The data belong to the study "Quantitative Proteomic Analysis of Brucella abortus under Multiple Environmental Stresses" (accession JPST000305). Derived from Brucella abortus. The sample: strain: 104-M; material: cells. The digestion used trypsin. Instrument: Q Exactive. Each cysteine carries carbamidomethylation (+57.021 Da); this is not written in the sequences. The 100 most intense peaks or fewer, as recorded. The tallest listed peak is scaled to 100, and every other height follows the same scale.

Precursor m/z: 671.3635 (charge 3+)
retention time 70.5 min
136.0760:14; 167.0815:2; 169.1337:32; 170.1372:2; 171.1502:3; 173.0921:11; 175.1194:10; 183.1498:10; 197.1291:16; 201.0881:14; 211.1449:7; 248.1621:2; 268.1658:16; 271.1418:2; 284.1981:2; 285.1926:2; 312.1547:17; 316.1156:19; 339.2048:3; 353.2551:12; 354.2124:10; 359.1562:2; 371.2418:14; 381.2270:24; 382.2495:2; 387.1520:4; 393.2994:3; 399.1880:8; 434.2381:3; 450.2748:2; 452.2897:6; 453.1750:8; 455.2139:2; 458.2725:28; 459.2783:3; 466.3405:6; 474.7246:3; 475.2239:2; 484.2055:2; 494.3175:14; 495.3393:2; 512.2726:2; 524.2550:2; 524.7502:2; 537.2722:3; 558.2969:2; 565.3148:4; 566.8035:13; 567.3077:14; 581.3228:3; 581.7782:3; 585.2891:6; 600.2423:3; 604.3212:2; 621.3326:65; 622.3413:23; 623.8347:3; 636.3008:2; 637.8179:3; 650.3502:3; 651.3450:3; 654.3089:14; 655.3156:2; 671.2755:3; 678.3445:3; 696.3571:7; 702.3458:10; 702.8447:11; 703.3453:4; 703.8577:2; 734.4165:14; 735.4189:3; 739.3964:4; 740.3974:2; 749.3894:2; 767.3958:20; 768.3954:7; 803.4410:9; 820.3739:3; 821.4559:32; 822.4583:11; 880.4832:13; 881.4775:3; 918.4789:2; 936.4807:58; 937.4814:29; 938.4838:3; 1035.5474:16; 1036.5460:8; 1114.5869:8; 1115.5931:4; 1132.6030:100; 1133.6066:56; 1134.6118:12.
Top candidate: AEDAPIGLIPVDSLYSPVR (99%)
Mods: none; Molecular formula: C91H146N22O29; Explained intensity: 81%; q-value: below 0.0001; Protein match: DNA-directed RNA polymerase subunit alpha (rpoA, Q57CT2); Measured neutral mass: 2011.069 Da
Fragment annotation: 175.1194 y_1, 371.2418 y_3, 458.2725 y_4, 621.3326 y_5, 734.4165 y_6, 821.4559 y_7, 936.4807 y_8, 1035.5474 y_9, 1132.6030 y_10, 566.8035 y_10++, 201.0881 b_2, 316.1156 b_3, 387.1520 b_4, 484.2055 b_5, 654.3089 b_7, 767.3958 b_8, 880.4832 b_9, 354.2124 y_3-NH3, 803.4410 y_7-H2O, 918.4789 y_8-H2O, 1114.5869 y_10-H2O, 558.2969 y_10-NH3++, 636.3008 b_7-H2O, 749.3894 b_8-H2O, 173.0921 a_2, 359.1562 a_4, 739.3964 a_8, 169.1337 internal-PV-CO, 183.1498 internal-PI-CO, 197.1291 internal-PV, 211.1449 internal-PI, 268.1658 internal-PIG, 284.1981 internal-IGL, 312.1547 internal-PVD, 339.2048 internal-APIG, 399.1880 internal-PVDS, 512.2726 internal-PVDSL, 136.0760 Imm-Y, 170.1372 internal-PV-CO M+1, 459.2783 y_4 M+1, 567.3077 y_10++ M+1, 622.3413 y_5 M+1, 655.3156 b_7 M+1, 735.4189 y_6 M+1, 740.3974 a_8 M+1, 768.3954 b_8 M+1, 822.4583 y_7 M+1, 937.4814 y_8 M+1, 938.4838 y_8 M+2, 1036.5460 y_9 M+1, 1115.5931 y_10-H2O M+1, 1133.6066 y_10 M+1, 1134.6118 y_10 M+2